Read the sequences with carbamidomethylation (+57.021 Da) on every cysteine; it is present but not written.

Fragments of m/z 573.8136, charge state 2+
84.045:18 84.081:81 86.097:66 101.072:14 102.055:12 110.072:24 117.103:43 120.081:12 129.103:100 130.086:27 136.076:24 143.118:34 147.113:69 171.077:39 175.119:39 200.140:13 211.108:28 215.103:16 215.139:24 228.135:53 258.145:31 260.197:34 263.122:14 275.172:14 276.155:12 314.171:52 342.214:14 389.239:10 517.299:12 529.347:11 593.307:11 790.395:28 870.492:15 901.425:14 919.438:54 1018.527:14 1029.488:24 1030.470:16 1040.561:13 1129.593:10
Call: KCEQVLIEK
How sure: secure
Modified residues: only the fixed ones; Chemical formula: C49H87N13O16S; Precursor mass error: +1.0 ppm; Neutral mass: 1145.613 Da; Order taken from the database: C2-L6
Matched peaks: y1-H2O+ at 129.103 | imm(K-NH3) at 84.081 | y1+ at 147.113 | imm(L/I) at 86.097 | y2-H2O+ at 258.145 | y1-NH3+ at 130.086 | imm(E-H2O) at 84.045 | imm(Q) at 101.072 | y8+ at 1018.527 | y2+ at 276.155 | imm(E) at 102.055 | y3+ at 389.239

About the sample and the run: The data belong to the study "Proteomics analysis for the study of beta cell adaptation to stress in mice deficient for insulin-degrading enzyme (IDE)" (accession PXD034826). The origin of the sample is Mus musculus. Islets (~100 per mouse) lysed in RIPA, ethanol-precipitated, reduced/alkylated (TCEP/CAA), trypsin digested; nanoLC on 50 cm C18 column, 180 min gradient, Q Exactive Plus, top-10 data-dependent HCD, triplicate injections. Sample conditions: strain: NOD; material: pancreatic islets. enzyme=trypsin. Processing: isotope clusters collapsed and converted to charge 1; other peaks left as measured.